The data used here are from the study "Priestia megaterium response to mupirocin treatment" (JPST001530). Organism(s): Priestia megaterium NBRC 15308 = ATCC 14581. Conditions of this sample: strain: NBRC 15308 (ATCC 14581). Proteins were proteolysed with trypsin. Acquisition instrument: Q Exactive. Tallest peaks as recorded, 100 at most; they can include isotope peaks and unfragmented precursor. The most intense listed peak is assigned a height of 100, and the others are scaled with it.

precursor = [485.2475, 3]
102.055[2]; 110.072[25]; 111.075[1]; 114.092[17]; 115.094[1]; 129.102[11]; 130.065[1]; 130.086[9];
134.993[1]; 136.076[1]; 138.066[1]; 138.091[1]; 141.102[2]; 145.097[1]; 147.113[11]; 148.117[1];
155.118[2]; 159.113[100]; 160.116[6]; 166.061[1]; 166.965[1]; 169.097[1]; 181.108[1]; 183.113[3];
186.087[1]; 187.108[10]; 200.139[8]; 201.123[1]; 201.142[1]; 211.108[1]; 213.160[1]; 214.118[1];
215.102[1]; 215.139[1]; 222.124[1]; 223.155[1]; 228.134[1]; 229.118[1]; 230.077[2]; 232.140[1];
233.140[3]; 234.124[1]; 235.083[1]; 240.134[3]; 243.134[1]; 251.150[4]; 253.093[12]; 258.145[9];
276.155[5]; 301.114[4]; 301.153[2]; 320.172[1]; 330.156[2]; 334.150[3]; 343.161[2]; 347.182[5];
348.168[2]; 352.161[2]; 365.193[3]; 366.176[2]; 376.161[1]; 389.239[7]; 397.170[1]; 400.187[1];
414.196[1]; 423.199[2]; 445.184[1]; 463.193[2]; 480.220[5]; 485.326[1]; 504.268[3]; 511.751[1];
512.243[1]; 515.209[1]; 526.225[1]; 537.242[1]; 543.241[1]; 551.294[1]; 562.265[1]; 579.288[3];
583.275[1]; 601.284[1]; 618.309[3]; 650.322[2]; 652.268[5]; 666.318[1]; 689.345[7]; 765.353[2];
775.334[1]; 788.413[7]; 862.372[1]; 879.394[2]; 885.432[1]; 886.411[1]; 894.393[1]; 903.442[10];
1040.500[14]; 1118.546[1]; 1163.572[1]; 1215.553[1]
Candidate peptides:
1) SVNLHDVANDLEK | high
Mods: none
Molecular formula: C61H100N18O23
Calculated monoisotopic mass: 1452.7209 Da
Precursor mass error: -0.1 ppm
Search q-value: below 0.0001
From protein: UPF0342 protein BG04_2859 (BG04_2859, A0A0B6ASA0)
Taxon: Priestia megaterium
Observed mass: 1452.721 Da
Order not shown by the fragments: S1-V2
Peak annotations:
m/z 102.055: imm E
m/z 110.072: imm H
m/z 111.075: imm H+i
m/z 129.102: y1-18
m/z 130.065: y2-17(2+)
m/z 130.086: y1-17
m/z 147.113: y1
m/z 148.117: y1+i
m/z 159.113: a2
m/z 160.116: a2+i
m/z 169.097: b2-18
m/z 186.087: int AN
m/z 187.108: b2
m/z 200.139: int NL-28
m/z 201.123: int DL-28
m/z 201.142: int NL-28+i
m/z 214.118: int VN
m/z 215.102: int DV
m/z 215.139: int LE-28
m/z 223.155: int LH-28
m/z 228.134: int NL
m/z 229.118: int DL
m/z 230.077: int ND
m/z 243.134: int LE
m/z 251.150: int LH
m/z 253.093: int HD
m/z 258.145: y2-18
m/z 276.155: y2
m/z 301.114: int AND
m/z 301.153: b3
m/z 343.161: int NDL
m/z 352.161: int HDV
m/z 365.193: int NLH
m/z 366.176: int LHD
m/z 389.239: y3
m/z 414.196: int ANDL
m/z 423.199: int HDVA
m/z 480.220: int NLHD
m/z 504.268: y4
m/z 511.751: y9-18(2+)
m/z 512.243: y9-17(2+)
m/z 551.294: b5
m/z 601.284: y5-17
m/z 618.309: y5
m/z 666.318: b6
m/z 689.345: y6
m/z 788.413: y7
m/z 885.432: y8-18
m/z 886.411: y8-17
m/z 903.442: y8
m/z 1040.500: y9